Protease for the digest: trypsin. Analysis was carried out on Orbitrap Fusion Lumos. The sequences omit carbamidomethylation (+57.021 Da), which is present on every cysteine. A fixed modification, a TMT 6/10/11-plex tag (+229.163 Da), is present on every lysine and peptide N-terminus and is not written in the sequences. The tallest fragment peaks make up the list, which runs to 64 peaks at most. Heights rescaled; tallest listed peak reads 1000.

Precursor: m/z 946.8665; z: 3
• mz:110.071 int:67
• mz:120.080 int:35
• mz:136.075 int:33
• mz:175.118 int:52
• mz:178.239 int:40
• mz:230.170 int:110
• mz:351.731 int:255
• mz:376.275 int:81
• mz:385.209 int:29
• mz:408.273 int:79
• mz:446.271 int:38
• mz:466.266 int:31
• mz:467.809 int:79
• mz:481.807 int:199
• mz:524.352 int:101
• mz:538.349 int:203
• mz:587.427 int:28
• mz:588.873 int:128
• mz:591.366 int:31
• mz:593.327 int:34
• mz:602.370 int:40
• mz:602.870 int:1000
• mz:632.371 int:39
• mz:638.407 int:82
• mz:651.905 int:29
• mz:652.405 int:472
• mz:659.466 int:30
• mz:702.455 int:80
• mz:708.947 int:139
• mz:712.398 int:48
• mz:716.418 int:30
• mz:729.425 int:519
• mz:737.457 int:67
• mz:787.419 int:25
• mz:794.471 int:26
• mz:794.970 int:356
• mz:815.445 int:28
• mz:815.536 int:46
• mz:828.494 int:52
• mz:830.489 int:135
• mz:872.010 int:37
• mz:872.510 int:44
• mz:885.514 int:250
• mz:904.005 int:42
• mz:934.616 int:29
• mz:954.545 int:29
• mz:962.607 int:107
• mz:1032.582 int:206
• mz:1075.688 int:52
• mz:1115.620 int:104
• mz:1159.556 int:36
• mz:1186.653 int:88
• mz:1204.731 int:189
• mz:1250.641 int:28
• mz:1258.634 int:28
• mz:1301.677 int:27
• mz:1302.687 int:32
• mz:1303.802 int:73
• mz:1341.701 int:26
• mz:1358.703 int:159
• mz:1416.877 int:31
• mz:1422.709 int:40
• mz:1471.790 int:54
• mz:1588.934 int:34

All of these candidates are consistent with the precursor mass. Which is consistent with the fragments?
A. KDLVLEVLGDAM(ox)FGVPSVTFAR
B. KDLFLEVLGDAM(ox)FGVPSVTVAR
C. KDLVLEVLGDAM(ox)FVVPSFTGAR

Answer: B
Matching b and y ions: 6 for A, 28 for B and 6 for C.

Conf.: very strong, 99%
Ion assignments: 120.08 (Imm-F) | 175.12 (y1) | 230.17 (intact tag) | 351.73 (b2(2+)) | 385.21 (internal VLGD) | 408.27 (b3(2+)) | 446.27 (y4) | 481.81 (b4(2+)) | 538.35 (b5(2+)) | 587.43 (b1) | 602.87 (b6(2+)) | 632.37 (y6) | 652.41 (b7(2+)) | 702.46 (b2) | 708.95 (b8(2+)) | 712.40 (y7-NH3) | 729.43 (y7) | 737.46 (b9(2+)) | 794.97 (b10(2+)) | 815.54 (b3) | 828.49 (y8) | 830.49 (b11(2+)) | 885.51 (y9) | 904.01 (b12(2+)) | 934.62 (a4) | 962.61 (b4) | 1032.58 (y10) | 1075.69 (b5) | 1115.62 (y11-CH4SO) | 1186.65 (y12-CH4SO) | 1204.73 (b6) | 1301.68 (y13-CH4SO) | 1302.69 (y13-CH4SO isotope) | 1303.80 (b7) | 1358.70 (y14-CH4SO) | 1416.88 (b8) | 1422.71 (y14) | 1471.79 (y15-CH4SO) | 1588.93 (b10)